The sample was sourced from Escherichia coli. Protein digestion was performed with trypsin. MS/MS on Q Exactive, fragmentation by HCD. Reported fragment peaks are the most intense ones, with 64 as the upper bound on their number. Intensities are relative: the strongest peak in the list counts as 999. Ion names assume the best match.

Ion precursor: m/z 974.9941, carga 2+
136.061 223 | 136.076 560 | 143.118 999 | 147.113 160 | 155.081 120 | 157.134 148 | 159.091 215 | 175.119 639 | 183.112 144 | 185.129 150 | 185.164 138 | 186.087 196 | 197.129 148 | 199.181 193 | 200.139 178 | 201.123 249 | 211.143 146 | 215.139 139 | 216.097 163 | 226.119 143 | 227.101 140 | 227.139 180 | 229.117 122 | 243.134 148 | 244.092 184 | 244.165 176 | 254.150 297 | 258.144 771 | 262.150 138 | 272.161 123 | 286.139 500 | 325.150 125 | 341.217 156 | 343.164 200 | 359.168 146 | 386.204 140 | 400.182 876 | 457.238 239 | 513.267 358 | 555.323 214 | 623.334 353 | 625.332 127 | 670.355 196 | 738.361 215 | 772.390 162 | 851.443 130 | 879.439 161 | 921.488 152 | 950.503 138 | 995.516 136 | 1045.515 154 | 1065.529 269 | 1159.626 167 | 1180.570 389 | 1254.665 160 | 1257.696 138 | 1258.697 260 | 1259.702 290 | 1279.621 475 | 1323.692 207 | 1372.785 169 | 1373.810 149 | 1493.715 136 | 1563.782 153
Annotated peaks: 175.119 = y1 +R, 623.334 = y5, 738.361 = y6 +D, 851.443 = y7 +I, 950.503 = y8 +V, 1065.529 = y9 +D, 1180.570 = y10 +D, 1279.621 = y11 +V, 1563.782 = y14 +ANV, 272.161 = b2 +[+57.0215]-LT, 386.204 = b3 +N, 457.238 = b4 +A, 670.355 = b6 +NV, 254.150 = b2-H2O, 143.118 = a1, 244.165 = a2
Match: [+57.0215]-LTNANVVDDVIDFMLGR
Posterior probability: 0.70
Precursor neutral mass: 1947.974 Da